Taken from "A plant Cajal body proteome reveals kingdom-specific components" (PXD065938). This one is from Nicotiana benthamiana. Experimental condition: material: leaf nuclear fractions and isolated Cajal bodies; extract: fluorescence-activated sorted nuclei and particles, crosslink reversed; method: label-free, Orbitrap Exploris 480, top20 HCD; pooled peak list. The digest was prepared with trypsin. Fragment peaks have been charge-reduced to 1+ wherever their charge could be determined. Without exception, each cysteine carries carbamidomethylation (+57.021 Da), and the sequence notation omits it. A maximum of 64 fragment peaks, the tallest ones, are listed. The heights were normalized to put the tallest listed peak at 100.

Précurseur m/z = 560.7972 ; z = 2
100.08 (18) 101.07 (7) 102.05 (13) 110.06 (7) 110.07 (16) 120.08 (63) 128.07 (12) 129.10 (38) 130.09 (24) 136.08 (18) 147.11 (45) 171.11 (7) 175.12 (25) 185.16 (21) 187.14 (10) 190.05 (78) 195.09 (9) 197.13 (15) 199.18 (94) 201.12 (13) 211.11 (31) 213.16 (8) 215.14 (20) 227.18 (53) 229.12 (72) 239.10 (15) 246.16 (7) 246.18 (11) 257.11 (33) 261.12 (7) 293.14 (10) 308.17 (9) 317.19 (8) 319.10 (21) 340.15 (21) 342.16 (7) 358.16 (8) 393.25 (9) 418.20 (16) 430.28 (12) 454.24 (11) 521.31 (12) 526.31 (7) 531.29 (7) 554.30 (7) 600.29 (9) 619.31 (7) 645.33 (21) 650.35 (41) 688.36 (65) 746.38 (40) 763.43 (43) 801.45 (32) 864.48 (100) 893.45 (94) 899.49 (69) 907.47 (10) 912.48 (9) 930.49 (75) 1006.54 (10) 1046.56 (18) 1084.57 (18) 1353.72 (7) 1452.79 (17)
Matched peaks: y1 at 147.11; y2 at 246.18; y3 at 393.25; y4 at 521.31; y5 at 650.35; y6 at 763.43; y7 at 864.48; b2 at 257.11; b3 at 358.16; b5 at 600.29; y1-H2O at 129.10; y1-NH3 at 130.09; b2-H2O at 239.10; b3-H2O at 340.15; a1 at 128.07; a2 at 229.12; Q immonium at 101.07; E immonium at 102.05; F immonium at 120.08
Rank 1: (+26.02)-ETTLEQFVK, 80%
Measured neutral mass: 1119.580 Da